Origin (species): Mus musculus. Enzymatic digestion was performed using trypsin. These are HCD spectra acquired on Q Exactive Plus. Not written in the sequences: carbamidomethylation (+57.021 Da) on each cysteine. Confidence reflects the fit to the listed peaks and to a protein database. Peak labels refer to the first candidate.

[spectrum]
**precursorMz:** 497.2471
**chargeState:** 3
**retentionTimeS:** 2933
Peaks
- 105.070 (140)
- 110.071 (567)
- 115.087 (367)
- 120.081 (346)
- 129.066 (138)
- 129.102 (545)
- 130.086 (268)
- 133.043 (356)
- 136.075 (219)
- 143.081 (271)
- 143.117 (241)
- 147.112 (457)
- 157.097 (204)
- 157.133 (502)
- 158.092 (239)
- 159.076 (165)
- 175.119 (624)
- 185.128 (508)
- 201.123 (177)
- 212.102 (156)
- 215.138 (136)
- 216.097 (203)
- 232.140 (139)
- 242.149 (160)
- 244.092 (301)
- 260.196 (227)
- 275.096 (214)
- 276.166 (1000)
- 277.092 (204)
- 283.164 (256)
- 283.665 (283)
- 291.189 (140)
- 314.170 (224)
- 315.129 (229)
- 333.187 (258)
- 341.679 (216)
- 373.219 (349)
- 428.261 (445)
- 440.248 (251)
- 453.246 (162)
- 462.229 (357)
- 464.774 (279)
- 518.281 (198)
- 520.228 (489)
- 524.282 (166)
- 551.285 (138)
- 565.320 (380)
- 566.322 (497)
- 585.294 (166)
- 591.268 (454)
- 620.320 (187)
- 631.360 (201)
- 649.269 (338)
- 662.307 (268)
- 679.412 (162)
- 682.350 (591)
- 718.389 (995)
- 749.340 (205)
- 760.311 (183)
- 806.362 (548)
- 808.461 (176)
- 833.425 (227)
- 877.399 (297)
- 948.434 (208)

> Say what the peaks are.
{"175.119": "y1", "232.140": "y2", "333.187": "y3", "462.229": "y4", "591.268": "y5", "662.307": "y6", "749.340": "y7", "806.362": "y8", "877.399": "y9", "948.434": "y10", "143.081": "b2", "158.092": "y1-NH3", "212.102": "b3-H2O", "524.282": "b7-H2O", "115.087": "a2", "216.097": "AGS internal", "242.149": "AGL internal"}

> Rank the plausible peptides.
1) AASAAGLAAGSAEETGR 99%

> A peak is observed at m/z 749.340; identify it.
The peak at m/z 749.340 is the ion y7, which here means the last 7 residues (SAEETGR), charge 1+.

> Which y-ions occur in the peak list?
y1, y2, y3, y4, y5, y6, y7, y8, y9 and y10.

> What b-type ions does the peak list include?
b2.